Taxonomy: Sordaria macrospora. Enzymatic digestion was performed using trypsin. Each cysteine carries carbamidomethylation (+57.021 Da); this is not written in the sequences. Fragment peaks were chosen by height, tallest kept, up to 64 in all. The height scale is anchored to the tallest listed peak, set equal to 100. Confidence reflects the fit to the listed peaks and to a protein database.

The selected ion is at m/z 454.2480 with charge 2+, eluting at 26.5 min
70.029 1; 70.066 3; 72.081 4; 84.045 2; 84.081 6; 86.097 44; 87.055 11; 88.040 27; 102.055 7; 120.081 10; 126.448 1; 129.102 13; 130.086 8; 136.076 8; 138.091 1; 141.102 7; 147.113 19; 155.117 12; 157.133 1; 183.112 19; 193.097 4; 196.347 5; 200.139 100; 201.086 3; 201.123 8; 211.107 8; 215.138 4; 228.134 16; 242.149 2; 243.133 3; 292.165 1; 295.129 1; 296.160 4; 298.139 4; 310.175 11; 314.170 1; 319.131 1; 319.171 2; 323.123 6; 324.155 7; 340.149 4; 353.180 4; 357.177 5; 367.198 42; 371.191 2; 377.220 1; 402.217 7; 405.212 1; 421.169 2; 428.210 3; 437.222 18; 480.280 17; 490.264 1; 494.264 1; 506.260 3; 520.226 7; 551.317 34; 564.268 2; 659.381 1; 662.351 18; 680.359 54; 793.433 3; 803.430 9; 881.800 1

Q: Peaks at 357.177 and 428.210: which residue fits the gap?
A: Between the peaks lies a gap of 71.033, matching alanine (A), for which the residue mass is 71.037.

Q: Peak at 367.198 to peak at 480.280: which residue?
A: Delta = 113.082; match: leucine or isoleucine (L/I) (residue mass 113.084).

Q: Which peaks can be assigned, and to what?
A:
mz,ion
147.113,y1 +K
310.175,y2 +Y
367.198,y3 +G
480.280,y4 +I
551.317,y5 +A
680.359,y6 +E
228.134,b2 +NL
357.177,b3 +E
428.210,b4 +A
129.102,y1-H2O
130.086,y1-NH3
292.165,y2-H2O
662.351,y6-H2O
211.107,b2-NH3
340.149,b3-NH3
87.055,a1
200.139,a2
201.086,EA internal
215.138,LE-CO internal
242.149,AIG internal
243.133,LE internal
296.160,LEA-H2O internal
314.170,LEA internal
371.191,EAIG internal
405.212,AIGY internal
84.045,Imm-E-H2O
84.081,Imm-K-NH3
86.097,Imm-L/I
102.055,Imm-E
136.076,Imm-Y

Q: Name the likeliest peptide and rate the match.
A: NLEAIGYK (0.99)

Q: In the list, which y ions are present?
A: y1, y2, y3, y4, y5 and y6.

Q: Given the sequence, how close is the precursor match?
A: Taking 454.2478 as the calculated m/z, the error equals +0.4 ppm.

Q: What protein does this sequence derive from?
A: Presequence protease, mitochondrial (SMACR_03974, A0A8S9A2H5), residues 995 to 1002.